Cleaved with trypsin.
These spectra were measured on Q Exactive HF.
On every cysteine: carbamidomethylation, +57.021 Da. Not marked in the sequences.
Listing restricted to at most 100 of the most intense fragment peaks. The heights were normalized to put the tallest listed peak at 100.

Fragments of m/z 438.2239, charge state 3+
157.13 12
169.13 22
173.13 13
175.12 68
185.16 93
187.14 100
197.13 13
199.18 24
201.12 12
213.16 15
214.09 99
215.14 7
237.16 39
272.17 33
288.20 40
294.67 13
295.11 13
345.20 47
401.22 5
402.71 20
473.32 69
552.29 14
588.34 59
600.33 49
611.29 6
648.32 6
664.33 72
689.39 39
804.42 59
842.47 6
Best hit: FM[Oxidation]TLDTDGKIR
Assignment confidence: 99%
Molecular formula: C56H93N15O19S
Theoretical neutral mass: 1311.6493 Da
Mass error: +0.4 ppm
Bonds covered: 7 of 10
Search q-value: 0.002
Neutral mass: 1311.650 Da
Order taken from the database: F1-M2, T3-L4, G8-K9
Labelled peaks: 175.12 -> y1, 187.14 -> int TL-CO, 197.13 -> int TL-H2O, 215.14 -> int TL, 237.16 -> y4^2, 288.20 -> y2, 294.67 -> y5^2, 295.11 -> b2, 345.20 -> y6^2, 402.71 -> y7^2, 473.32 -> y4, 588.34 -> y5, 689.39 -> y6, 804.42 -> y7